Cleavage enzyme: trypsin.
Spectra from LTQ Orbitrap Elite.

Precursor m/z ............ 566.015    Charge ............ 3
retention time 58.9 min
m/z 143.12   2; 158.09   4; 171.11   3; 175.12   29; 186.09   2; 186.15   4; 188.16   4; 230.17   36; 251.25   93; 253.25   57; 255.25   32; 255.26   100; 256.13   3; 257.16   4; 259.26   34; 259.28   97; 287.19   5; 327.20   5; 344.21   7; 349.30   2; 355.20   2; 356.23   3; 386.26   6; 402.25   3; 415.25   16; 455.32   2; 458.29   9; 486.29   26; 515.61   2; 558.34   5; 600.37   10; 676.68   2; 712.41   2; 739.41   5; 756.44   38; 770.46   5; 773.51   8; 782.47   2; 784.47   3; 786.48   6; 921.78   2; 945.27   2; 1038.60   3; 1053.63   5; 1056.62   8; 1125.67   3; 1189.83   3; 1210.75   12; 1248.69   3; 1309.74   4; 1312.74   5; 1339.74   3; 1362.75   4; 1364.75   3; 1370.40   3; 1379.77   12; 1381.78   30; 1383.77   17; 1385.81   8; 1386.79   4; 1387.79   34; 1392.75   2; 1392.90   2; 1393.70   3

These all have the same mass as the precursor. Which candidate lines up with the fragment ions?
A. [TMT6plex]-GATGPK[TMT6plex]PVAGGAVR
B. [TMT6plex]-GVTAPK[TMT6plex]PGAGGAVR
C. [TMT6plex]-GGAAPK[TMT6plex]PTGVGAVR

(C)
Matched ions (b and y): 3 for A, 5 for B and 9 for C.

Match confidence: near certain, 99%
Assignments:
158.09	y(1)-NH3
175.12	y(1)
230.17	cleaved tag
257.16	y(2)-NH3
287.19	b(1)
344.21	b(2)
402.25	y(4)
415.25	b(3)
458.29	a(4)
486.29	b(4)
558.34	y(6)
739.41	y(8)-NH3
756.44	y(8)
1210.75	y(10)